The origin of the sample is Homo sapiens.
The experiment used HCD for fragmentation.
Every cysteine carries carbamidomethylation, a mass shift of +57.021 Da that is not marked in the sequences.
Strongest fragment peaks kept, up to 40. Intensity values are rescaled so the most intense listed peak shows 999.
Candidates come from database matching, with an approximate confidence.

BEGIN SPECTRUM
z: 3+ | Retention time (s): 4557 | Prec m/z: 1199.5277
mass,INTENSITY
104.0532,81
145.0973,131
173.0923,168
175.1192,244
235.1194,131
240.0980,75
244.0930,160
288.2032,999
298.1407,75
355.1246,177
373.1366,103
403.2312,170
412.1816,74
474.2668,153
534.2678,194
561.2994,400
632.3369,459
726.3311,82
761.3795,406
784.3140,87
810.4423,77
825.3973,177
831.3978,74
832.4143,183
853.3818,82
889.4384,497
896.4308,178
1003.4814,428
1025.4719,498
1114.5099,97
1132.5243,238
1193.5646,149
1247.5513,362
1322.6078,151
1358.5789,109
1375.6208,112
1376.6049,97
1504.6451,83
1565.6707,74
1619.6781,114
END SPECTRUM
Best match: (+43.01)-LKTAMSTPHVAEPAENEQDEQDENGAEASADLR
ID confidence: 90%
Could also be: -
Modifications: carbamylation on the N-terminus
Formula: C145H230N44O61S
Calculated mass: 3595.5969 Da
Precursor error: -9.9 ppm
Share of listed intensity explained: 78%
Cleavages seen: 15 of 32
Species: Homo sapiens
Measured neutral mass: 3595.561 Da
Residues the ladder does not order: L1-Q18
What each peak is:
* 175.1192 = y1
* 288.2032 = y2
* 403.2312 = y3
* 474.2668 = y4
* 561.2994 = y5
* 632.3369 = y6
* 761.3795 = y7
* 832.4143 = y8
* 889.4384 = y9
* 1003.4814 = y10
* 1132.5243 = y11
* 1247.5513 = y12
* 1375.6208 = y13
* 1504.6451 = y14
* 1619.6781 = y15
* 1114.5099 = y11-H2O
* 1358.5789 = y13-NH3
* 145.0973 = int(TA-CO)
* 173.0923 = int(TA)
* 235.1194 = int(PH)
* 244.0930 = int(EN)
* 298.1407 = int(AEP)
* 355.1246 = int(ENE-H2O)
* 373.1366 = int(ENE)
* 412.1816 = int(PAEN)
* 534.2678 = int(PHVAE)
* 104.0532 = M immonium